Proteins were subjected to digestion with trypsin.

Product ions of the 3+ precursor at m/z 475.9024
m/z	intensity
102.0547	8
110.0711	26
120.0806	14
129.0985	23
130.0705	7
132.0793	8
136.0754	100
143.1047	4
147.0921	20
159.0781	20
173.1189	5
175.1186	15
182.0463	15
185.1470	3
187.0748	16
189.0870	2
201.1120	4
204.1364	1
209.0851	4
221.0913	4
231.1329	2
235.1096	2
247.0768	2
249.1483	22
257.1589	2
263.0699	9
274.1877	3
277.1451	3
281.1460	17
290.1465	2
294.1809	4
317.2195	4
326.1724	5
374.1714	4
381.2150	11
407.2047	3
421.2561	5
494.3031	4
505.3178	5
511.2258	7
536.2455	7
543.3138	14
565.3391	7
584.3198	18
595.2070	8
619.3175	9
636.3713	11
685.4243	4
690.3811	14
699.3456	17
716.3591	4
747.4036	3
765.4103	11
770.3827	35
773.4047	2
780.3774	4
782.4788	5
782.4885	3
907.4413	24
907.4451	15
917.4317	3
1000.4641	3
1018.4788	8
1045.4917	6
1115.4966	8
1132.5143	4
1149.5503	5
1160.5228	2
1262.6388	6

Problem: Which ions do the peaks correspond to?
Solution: 110.0711 [imm(H)], 120.0806 [imm(F)], 136.0754 [imm(Y)], 175.1186 [y1], 257.1589 [y2-NH3], 274.1877 [y2], 374.1714 [b3-NH3], 421.2561 [y3], 584.3198 [y4], 699.3456 [y5], 770.3827 [y6], 907.4413 [y7], 1018.4788 [y8-NH3], 1132.5143 [y9-NH3], 1149.5503 [y9], 1262.6388 [y10]

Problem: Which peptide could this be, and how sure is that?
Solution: YLNQHADYFVR (confident)